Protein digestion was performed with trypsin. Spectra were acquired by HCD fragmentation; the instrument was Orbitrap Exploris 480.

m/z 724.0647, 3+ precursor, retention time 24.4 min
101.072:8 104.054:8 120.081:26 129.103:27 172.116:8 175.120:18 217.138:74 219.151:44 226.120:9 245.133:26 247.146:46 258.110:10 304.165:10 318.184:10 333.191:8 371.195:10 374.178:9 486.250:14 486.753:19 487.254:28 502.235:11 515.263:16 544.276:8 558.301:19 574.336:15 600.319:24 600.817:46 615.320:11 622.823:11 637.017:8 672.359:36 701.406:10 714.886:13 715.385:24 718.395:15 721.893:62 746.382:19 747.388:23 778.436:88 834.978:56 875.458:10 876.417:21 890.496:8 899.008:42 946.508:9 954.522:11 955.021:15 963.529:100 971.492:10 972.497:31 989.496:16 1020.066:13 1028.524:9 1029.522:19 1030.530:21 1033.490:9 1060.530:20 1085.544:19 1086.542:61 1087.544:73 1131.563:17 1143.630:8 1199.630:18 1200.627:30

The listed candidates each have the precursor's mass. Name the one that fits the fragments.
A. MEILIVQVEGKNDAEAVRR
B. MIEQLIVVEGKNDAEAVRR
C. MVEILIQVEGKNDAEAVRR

It's B: MIEQLIVVEGKNDAEAVRR. Matched fragment ions of the b and y series: 9 for A, 15 for B and 6 for C.

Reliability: 99%
Interpreted peaks:
  101.072 immonium Q
  104.054 immonium M
  175.120 y1
  217.138 a2
  245.133 b2
  258.110 internal-EQ
  371.195 internal-IEQ
  374.178 b3
  502.235 b4
  558.301 y10^2
  615.320 b5
  622.823 y11^2
  672.359 y12^2
  701.406 y6
  718.395 precursor-NH3^3
  721.893 y13^2
  778.436 y14^2
  834.978 y15^2
  890.496 y16-NH3^2
  899.008 y16^2
  954.522 y17-H2O^2
  955.021 y17-NH3^2
  963.529 y17^2
  1020.066 y18^2